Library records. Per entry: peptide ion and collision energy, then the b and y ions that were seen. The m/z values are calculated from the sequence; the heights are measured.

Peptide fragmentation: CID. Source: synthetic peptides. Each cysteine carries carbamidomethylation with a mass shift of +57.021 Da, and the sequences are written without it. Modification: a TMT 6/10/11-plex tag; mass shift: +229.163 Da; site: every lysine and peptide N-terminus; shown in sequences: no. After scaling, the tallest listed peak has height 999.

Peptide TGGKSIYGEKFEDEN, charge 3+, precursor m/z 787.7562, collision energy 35
m/z 401.763, Int. 125 b4^2
m/z 445.261, Int. 500 b3
m/z 501.821, Int. 999 b6^2
m/z 570.275, Int. 749 y7^2
m/z 583.353, Int. 874 b7^2
m/z 611.863, Int. 250 b8^2
m/z 653.241, Int. 375 y5
m/z 676.385, Int. 999 b9^2
m/z 855.014, Int. 250 b10^2
m/z 987.515, Int. 125 y13^2
m/z 993.069, Int. 250 b12^2
m/z 1002.635, Int. 125 b6
m/z 1010.499, Int. 250 y6
m/z 1016.025, Int. 125 y14^2
m/z 1050.583, Int. 250 b13^2
m/z 1196.563, Int. 250 y8
m/z 1359.627, Int. 250 y9

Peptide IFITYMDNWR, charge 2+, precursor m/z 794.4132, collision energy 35
m/z 343.254, Int. 400 b1
m/z 361.198, Int. 60 y2
m/z 475.241, Int. 919 y3
m/z 490.323, Int. 450 b2
m/z 590.268, Int. 60 y4
m/z 603.407, Int. 370 b3
m/z 704.454, Int. 280 b4
m/z 721.309, Int. 130 y5
m/z 867.518, Int. 190 b5
m/z 884.372, Int. 220 y6
m/z 985.420, Int. 539 y7
m/z 998.558, Int. 150 b6
m/z 1098.504, Int. 340 y8
m/z 1113.585, Int. 999 b7
m/z 1227.628, Int. 220 b8
m/z 1245.572, Int. 889 y9
m/z 1413.707, Int. 80 b9

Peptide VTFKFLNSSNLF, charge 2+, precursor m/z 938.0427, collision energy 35
m/z 329.239, Int. 30 b1
m/z 430.286, Int. 20 b2
m/z 577.355, Int. 20 b3
m/z 597.886, Int. 50 b6^2
m/z 654.908, Int. 180 b7^2
m/z 681.320, Int. 10 y6
m/z 698.424, Int. 80 b8^2
m/z 723.403, Int. 20 y10^2
m/z 741.940, Int. 140 b9^2
m/z 773.927, Int. 250 y11^2
m/z 794.404, Int. 10 y7
m/z 798.961, Int. 999 b10^2
m/z 855.503, Int. 999 b11^2
m/z 1081.681, Int. 40 b5
m/z 1194.765, Int. 80 b6
m/z 1298.731, Int. 30 y9
m/z 1308.808, Int. 40 b7
m/z 1445.799, Int. 20 y10
m/z 1482.872, Int. 10 b9
m/z 1546.847, Int. 60 y11

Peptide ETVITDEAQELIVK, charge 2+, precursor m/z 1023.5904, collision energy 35
m/z 359.213, Int. 200 b1
m/z 376.276, Int. 470 y1
m/z 460.260, Int. 310 b2
m/z 475.344, Int. 440 y2
m/z 515.329, Int. 120 y7^2
m/z 559.329, Int. 519 b3
m/z 588.428, Int. 280 y3
m/z 672.413, Int. 539 b4
m/z 701.512, Int. 310 y4
m/z 744.430, Int. 10 y11^2
m/z 773.461, Int. 250 b5
m/z 830.555, Int. 180 y5
m/z 844.488, Int. 30 y13^2
m/z 888.488, Int. 999 b6
m/z 958.613, Int. 180 y6
m/z 1029.651, Int. 110 y7
m/z 1088.567, Int. 260 b8
m/z 1158.693, Int. 549 y8
m/z 1216.626, Int. 190 b9
m/z 1273.720, Int. 220 y9
m/z 1345.668, Int. 280 b10
m/z 1374.768, Int. 440 y10
m/z 1458.753, Int. 250 b11
m/z 1487.852, Int. 250 y11
m/z 1571.837, Int. 230 b12
m/z 1586.920, Int. 70 y12
m/z 1670.905, Int. 180 b13
m/z 1687.968, Int. 90 y13